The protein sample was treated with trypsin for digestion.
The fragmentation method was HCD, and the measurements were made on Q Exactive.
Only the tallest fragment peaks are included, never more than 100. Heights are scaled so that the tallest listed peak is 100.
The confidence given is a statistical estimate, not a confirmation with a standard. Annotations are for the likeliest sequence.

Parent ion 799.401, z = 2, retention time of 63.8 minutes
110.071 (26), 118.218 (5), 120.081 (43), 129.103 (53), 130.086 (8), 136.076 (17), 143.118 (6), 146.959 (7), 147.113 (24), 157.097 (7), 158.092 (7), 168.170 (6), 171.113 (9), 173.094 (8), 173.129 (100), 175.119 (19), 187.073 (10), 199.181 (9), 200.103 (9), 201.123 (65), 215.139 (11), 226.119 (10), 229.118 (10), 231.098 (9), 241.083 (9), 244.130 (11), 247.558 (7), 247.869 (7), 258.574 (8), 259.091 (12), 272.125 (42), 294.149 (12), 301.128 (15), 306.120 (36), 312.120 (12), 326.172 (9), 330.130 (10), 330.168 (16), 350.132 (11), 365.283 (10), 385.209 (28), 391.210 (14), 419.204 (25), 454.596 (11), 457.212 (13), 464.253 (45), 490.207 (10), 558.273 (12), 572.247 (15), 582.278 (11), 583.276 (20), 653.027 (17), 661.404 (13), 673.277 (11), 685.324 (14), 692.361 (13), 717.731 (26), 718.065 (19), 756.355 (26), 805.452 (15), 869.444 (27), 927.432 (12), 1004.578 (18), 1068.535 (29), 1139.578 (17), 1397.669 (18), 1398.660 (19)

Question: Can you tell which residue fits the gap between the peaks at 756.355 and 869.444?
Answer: That is a gap of 113.089, so it matches leucine or isoleucine (L/I) (residue mass 113.084).

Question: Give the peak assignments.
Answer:
147.113 → y1 +K
294.149 → y2 +M(+15.99)
457.212 → y3 +Y
685.324 → y5 +LD
756.355 → y6 +A
869.444 → y7 +L
1068.535 → y9 +AQ
1139.578 → y10 +A
1397.669 → y12 +EE
201.123 → b2 +TV
330.168 → b3 +E
129.103 → y1-H2O
130.086 → y1-NH3
692.361 → y6-CH4SO
805.452 → y7-CH4SO
583.276 → b6-H2O
173.129 → a2
272.125 → int(EAA)
312.120 → int(EEA-H2O)
330.130 → int(EEA)
136.076 → Y immonium

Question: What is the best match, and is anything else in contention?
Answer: TVEEAAQLALDYM(+15.99)K (confident)

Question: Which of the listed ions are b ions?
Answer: b2 and b3.